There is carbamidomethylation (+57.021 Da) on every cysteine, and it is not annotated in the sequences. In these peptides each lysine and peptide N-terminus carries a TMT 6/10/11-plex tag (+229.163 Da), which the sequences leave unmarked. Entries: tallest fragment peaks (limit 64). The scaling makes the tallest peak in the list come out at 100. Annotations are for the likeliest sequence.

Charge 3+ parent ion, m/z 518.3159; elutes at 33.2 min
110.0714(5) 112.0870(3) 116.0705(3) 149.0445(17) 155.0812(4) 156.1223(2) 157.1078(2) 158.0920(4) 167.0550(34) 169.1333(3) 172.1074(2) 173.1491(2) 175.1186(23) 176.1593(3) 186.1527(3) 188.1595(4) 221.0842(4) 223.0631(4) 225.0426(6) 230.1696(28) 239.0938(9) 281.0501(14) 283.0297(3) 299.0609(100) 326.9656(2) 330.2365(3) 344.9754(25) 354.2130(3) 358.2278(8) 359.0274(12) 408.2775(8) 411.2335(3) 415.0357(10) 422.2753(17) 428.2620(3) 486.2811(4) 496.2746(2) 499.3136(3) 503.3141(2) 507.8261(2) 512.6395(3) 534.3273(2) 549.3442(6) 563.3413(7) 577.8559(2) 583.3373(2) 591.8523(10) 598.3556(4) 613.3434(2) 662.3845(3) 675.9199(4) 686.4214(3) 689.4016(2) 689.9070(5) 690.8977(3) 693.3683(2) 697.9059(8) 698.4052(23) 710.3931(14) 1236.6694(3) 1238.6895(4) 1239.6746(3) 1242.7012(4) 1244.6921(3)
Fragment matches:
y1 175.12
y4 428.26
y6 613.34
y7 710.39
y8^2+ 534.33
y9^2+ 598.36
b1 358.23
b2 486.28
b3^2+ 422.28
b5^2+ 499.31
b6^2+ 563.34
b7^2+ 591.85
b9^2+ 689.91
y1-H2O 157.11
y1-NH3 158.09
y3-NH3 354.21
y4-NH3 411.23
y7-NH3 693.37
b7-NH3^2+ 583.34
a1 330.24
precursor-NH3^3+ 512.64
imm. R-NH3 112.09
cleaved tag 230.17
Proposed peptide: QQKPGQGPVR (99%)
Theoretical neutral mass: 1551.9251 Da
Precursor error: +0.5 ppm
Explained intensity: 30%
Bonds covered: 8 of 9
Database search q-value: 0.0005
Peptide ends: one end was not made by the enzyme
Order taken from the database: P8-V9

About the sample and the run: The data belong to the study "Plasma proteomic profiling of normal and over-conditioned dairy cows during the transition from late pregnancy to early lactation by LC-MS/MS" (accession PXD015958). Taxonomy: Bos taurus. Digest: trypsin. Spectra were acquired on Q Exactive Plus.